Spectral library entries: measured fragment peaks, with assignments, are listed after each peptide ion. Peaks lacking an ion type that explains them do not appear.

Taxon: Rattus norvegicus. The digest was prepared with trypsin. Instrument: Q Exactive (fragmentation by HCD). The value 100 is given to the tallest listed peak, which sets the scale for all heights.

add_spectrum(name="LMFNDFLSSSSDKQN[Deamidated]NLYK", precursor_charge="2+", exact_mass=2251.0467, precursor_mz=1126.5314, peaks=[
    (147.113, 17, "y1"),
    (217.137, 35, "a2"),
    (245.131, 40, "b2"),
    (262.119, 13, "int FN"),
    (310.176, 50, "y2"),
    (377.145, 47, "int FND"),
    (423.260, 11, "y3"),
    (490.230, 12, "int NDFL"),
    (508.186, 12, "int MFND"),
    (537.305, 25, "y4"),
    (604.247, 12, "b5-NH3"),
    (621.271, 30, "b5"),
    (652.335, 17, "y5"),
    (751.316, 12, "b6-NH3"),
    (768.339, 14, "b6"),
    (908.483, 23, "y7"),
    (1004.466, 14, "y17++"),
    (1023.502, 11, "y8"),
    (1110.536, 16, "y9"),
    (1197.569, 30, "y10"),
    (1284.599, 38, "y11"),
    (1354.611, 11, "y12-NH3"),
    (1371.640, 100, "y12"),
    (1484.720, 47, "y13"),
    (1631.794, 21, "y14"),
    (1746.802, 15, "y15"),
    (1860.840, 10, "y16")
])
Probability correct: 0.95

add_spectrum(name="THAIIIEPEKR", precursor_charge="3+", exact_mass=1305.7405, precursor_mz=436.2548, peaks=[
    (158.092, 12, "y1-NH3"),
    (175.119, 100, "y1"),
    (239.114, 14, "b2"),
    (303.214, 10, "y2"),
    (310.150, 15, "b3"),
    (423.236, 20, "b4"),
    (529.309, 37, "y4"),
    (536.320, 20, "b5"),
    (658.352, 8, "y5")
])
Probability correct: 0.99